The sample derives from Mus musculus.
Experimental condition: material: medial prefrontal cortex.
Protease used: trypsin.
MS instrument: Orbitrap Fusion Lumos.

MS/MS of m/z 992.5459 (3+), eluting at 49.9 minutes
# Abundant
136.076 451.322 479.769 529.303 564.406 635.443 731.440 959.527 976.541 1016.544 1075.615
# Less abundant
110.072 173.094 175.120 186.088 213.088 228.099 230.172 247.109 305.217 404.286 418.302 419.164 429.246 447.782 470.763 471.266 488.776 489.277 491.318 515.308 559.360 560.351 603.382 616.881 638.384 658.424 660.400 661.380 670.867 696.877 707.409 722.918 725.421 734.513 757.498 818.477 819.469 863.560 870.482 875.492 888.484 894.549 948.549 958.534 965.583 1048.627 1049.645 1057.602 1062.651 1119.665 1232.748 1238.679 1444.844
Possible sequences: {"[+304.2071]-IGQGASGTVYTAMDVATGQEVAIK[+304.2071]": 0.99}
Mods: a TMTpro tag on the N-terminus and a TMTpro tag on K24; Chemical formula: C117[13C]14H217N29[15N]4O42S; Theoretical neutral mass: 2974.5931 Da; Intensity explained: 51%; Bonds covered: 15 of 23; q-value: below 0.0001; From protein: Serine/threonine-protein kinase PAK 1 (Pak1, O88643); Position in protein: 276-299; Taxon: Mus musculus; Order taken from the database: G2-Q3, T11-T17, G18-Q19
Fragment matches:
  451.322 y1+
  635.443 y3+
  564.406 y2+
  136.076 imm. Y
  976.541 b8+
  1075.615 b9+
  731.440 b5+
  959.527 b8-NH3+
  958.534 b8-H2O+
  734.513 y4+
  418.302 b1+
  818.477 b6+
  660.400 b4+
  863.560 y5+
  1048.627 y7+
  1238.679 b10+
  603.382 b3+
  419.164 int TAMD
  1057.602 b9-H2O+
  305.217 tag ion
  875.492 b7+
  173.094 int TA
  948.549 a8+
  186.088 int GQ